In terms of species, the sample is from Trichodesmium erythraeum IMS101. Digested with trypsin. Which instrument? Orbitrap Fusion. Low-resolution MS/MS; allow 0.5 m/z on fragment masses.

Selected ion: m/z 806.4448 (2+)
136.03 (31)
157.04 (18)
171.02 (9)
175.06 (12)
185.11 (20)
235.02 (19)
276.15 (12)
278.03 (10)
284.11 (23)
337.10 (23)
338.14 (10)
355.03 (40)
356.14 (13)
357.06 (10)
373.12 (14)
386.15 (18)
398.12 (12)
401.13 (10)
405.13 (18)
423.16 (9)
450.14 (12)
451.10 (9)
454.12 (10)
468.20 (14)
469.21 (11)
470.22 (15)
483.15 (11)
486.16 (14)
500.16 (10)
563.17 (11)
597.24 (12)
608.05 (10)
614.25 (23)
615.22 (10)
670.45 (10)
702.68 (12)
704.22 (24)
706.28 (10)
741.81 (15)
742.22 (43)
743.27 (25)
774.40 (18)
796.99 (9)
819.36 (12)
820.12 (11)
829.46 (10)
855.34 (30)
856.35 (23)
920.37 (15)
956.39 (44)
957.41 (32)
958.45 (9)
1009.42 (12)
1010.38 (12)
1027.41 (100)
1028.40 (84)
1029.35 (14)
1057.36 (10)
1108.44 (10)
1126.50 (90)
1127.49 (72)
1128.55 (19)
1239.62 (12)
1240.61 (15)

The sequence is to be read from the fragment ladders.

Precursor at m/z 806.4448 and 2+, hence neutral mass 1610.875 Da.

The y series is read from the C-terminus and starts from water plus a proton (19.018):
y1 175.06: +156.04 = R
y3 386.15: +211.09 = perhaps N + P (order unknown)
y4 500.16: +114.01 = N
y5 614.25: +114.09 = N
y6 742.22: +127.97 = K/Q
y7 855.34: +113.12 = L/I
y8 956.39: +101.05 = T
y9 1027.41: +71.02 = A
y10 1126.50: +99.09 = V
y11 1239.62: +113.12 = L/I
From the last y ion to the intact peptide (MH+): 372.26 = maybe W + W

b series | from N-terminus | start H+ (1.007):
b2 185.11: +184.10 = perhaps A + L/I, or P + S (order unknown)
b4 373.12: +188.01 = perhaps G + M, or S + T (order unknown)
b5 486.16: +113.04 = L/I

These steps get as far as <gap 184.10><gap 188.01>LVATL(K/Q)NN<gap 211.09>R, leaving the gaps open. Any L could be I.

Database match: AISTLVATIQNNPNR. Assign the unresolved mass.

The gap of 184.10 is AI, calculated 184.121.
The gap of 188.01 is ST, calculated 188.080.
The gap of 211.09 is PN, calculated 211.096.
The peptide's calculated mass is 1610.874 Da.

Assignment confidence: 0.99
Labelled peaks: 1027.41 is y9; 1126.50 is y10; 1127.49 is y10 iso1; 956.39 is y8; 742.22 is y6; 355.03 is b4-H2O; 957.41 is y8 iso1; 855.34 is y7; 743.27 is y6 iso1; 614.25 is y5; 185.11 is b2; 157.04 is a2 or y1-H2O; 386.15 is y3; 468.20 is b5-H2O; 373.12 is b4; 486.16 is b5; 356.14 is b4-H2O iso1; 1010.38 is y9-NH3; 175.06 is y1; 1009.42 is y9-H2O; 1239.62 is y11; 483.15 is y4-NH3; 500.16 is y4; 615.22 is y5 iso1